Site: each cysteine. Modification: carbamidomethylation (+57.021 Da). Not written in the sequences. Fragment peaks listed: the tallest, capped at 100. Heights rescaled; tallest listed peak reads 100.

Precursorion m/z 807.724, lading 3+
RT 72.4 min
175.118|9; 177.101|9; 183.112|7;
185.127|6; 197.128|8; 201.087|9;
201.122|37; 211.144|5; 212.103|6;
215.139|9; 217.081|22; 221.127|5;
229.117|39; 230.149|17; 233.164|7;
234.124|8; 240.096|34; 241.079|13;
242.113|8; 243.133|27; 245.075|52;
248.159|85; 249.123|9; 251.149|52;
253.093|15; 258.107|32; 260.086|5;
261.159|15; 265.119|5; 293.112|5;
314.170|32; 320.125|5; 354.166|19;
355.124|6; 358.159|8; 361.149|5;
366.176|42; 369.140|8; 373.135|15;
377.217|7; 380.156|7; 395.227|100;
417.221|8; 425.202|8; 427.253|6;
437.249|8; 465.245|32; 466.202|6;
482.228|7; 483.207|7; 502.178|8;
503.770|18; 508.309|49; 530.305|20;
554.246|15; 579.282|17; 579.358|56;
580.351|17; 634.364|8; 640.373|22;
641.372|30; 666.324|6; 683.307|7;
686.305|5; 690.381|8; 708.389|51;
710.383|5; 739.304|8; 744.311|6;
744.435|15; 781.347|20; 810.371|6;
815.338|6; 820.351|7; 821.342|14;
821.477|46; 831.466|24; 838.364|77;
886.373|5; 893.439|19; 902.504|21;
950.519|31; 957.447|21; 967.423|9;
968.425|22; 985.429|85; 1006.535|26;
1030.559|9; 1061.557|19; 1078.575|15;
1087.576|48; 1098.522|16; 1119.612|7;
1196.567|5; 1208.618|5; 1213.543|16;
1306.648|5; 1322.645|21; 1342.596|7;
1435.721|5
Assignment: LHDVNSDGFLDEQELEALFTK as its M+1 isotope
P(correct): 0.90
Calculated monoisotopic mass: 2419.1543 Da
Matched intensity: 72%
Backbone bonds with an ion: 18 of 20
Species: Homo sapiens
Precursor neutral mass: 2420.150 Da (M+1 peak)
Order taken from the database: L1-H2, T20-K21
Assigned peaks: {"y2": 248.159, "y3": 395.227, "y4": 508.309, "y5": 579.358, "y6": 708.389, "y7": 821.477, "y8": 950.519, "y9": 1078.575, "y11": 1322.645, "y12": 1435.721, "b2": 251.149, "b3": 366.176, "b4": 465.245, "b5": 579.282, "b6": 666.324, "b7": 781.347, "b8": 838.364, "b9": 985.429, "b10": 1098.522, "b11": 1213.543, "b12": 1342.596, "y2-H2O": 230.149, "y3-H2O": 377.217, "y6-H2O": 690.381, "y9-NH3": 1061.557, "b8-H2O": 820.351, "b8-NH3": 821.342, "b9-H2O": 967.423, "b9-NH3": 968.425, "a4": 437.249, "a8": 810.371, "internal AL": 185.127, "internal EA": 201.087, "internal LD-CO": 201.122, "internal EL-CO": 215.139, "internal DE-CO": 217.081, "internal FT-CO": 221.127, "internal LD": 229.117, "internal FL-CO": 233.164, "internal EQ-H2O": 240.096, "internal EL": 243.133, "internal DE": 245.075, "internal FT": 249.123, "internal HD": 253.093, "internal EQ": 258.107, "internal SDG": 260.086, "internal FL": 261.159, "internal LEA": 314.170, "internal DGF": 320.125, "internal DEQ-H2O": 355.124, "internal LDE": 358.159, "internal DEQ": 373.135, "internal LEAL": 427.253, "internal HDVN": 466.202, "internal DEQE": 502.178}

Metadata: Sample: Homo sapiens. Sample details: strain: HEK293; material: NOX4 co-immunoprecipitate from cell lysate; treatment: bait: anti-NOX4 antibody; mixed: NOX4 overexpressing versus control HEK293 cells; fraction: gel slice 06. The digesting enzyme was trypsin. Fragment ions were generated by HCD.